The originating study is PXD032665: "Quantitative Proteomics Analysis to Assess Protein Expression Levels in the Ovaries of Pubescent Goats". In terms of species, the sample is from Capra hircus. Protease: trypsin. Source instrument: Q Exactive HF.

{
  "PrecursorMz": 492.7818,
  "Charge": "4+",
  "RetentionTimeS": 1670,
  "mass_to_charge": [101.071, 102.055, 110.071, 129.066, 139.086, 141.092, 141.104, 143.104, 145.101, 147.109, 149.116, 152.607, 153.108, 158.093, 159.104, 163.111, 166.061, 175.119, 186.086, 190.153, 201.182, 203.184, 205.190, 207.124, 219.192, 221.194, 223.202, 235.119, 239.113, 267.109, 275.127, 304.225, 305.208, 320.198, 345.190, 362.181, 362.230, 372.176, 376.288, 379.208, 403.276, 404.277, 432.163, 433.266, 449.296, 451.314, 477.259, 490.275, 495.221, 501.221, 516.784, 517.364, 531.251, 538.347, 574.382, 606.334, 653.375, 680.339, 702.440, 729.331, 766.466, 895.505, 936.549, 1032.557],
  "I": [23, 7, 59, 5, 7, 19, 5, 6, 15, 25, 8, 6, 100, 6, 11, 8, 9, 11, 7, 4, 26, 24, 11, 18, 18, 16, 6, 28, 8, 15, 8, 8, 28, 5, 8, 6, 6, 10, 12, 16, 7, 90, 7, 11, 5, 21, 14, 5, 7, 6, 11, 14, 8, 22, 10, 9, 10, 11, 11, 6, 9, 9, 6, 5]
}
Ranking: {"[+304.2054]-VLGQPHHELDSK[+304.2054]": 0.99}
PTMs: an iTRAQ 8-plex tag on the N-terminus and an iTRAQ 8-plex tag on K12
Cleavages seen: 10 of 11
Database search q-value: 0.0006
Residues the ladder does not order: P5-H6
Fragment annotation: imm. Q 101.071, imm. E 102.055, imm. H 110.071, tag ion 305.208, internal PHH 372.176, a1+ 376.288, b1+ 404.277, y1+ 451.314, internal PHHE 501.221, y6++ 516.784, b2+ 517.364, y2+ 538.347, b3+ 574.382, y3+ 653.375, b4+ 702.440, internal PHHELD 729.331, y4+ 766.466, y5+ 895.505, b6+ 936.549, y6+ 1032.557